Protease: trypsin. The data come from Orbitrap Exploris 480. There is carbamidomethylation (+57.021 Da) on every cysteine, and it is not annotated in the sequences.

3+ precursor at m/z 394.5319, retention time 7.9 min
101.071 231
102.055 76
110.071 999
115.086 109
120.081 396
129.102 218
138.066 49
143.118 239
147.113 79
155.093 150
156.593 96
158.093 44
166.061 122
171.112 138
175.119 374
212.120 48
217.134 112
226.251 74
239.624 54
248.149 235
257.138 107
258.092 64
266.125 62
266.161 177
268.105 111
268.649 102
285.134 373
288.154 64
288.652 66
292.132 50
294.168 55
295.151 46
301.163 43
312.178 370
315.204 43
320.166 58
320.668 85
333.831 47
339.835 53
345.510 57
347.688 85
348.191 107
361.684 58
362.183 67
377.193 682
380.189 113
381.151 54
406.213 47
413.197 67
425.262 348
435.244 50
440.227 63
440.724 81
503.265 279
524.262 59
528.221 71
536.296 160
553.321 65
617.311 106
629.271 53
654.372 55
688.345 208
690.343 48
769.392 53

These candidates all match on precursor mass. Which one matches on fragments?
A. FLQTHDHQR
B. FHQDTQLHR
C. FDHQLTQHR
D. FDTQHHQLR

Final answer: B, FHQDTQLHR.

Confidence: very strong
Peak annotations: imm Q = 101.07, imm H = 110.07, imm F = 120.08, y2^2 = 156.59, y1-17 = 158.09, y1 = 175.12, a2 = 257.14, int. HQ = 266.13, y4-17^2 = 268.65, b2 = 285.13, y2-18 = 294.17, y2-17 = 295.15, y2 = 312.18, y8^3 = 345.51, int. HQD = 381.15, b3 = 413.20, y3 = 425.26, y7-18^2 = 440.23, y7-17^2 = 440.72, b4 = 528.22, y4-17 = 536.30, y4 = 553.32, b5 = 629.27, y5 = 654.37, y6 = 769.39